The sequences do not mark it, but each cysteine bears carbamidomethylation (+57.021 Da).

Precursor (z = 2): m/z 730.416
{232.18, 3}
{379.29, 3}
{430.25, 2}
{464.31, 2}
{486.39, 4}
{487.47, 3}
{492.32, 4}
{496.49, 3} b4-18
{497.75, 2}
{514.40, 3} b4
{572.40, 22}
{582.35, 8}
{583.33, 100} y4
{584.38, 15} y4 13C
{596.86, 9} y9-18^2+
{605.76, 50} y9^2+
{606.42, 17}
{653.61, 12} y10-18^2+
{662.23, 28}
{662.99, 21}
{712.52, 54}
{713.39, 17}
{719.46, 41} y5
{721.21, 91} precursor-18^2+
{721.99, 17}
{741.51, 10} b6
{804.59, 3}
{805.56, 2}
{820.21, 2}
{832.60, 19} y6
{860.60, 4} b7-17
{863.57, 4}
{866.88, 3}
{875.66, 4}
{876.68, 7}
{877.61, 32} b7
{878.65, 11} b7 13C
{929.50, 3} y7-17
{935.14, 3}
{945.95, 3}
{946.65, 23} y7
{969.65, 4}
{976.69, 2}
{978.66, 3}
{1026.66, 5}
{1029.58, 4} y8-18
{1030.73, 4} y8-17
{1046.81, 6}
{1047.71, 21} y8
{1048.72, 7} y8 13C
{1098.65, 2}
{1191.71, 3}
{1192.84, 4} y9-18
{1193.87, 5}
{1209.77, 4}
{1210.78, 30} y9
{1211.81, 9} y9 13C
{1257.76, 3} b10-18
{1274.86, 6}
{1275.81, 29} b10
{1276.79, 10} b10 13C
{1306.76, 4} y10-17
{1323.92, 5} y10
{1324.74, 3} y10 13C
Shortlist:
  K[Label:13C(6)15N(2)]IYTNLK[Label:13C(6)15N(2)]PWDR[Label:13C(6)15N(4)], 99%
Chemical formula: C49[13C]18H104N10[15N]8O17; Explained intensity: 67%; Protein match: Acetyl-coenzyme A carboxylase carboxyl transferase subunit alpha (accA, A6QHN4); Position in protein: 46-56; Stretches of unproven order: P8-D10

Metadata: Sample origin: Staphylococcus aureus subsp. aureus str. Newman. Experimental condition: strain: Newman; material: cells; medium: chemically defined medium without methionine; treatment: methionine addition after methionine deprivation; dose: 10 mM methionine. Cleavage enzyme: trypsin. MS2 resolution: low (0.5 m/z tolerance).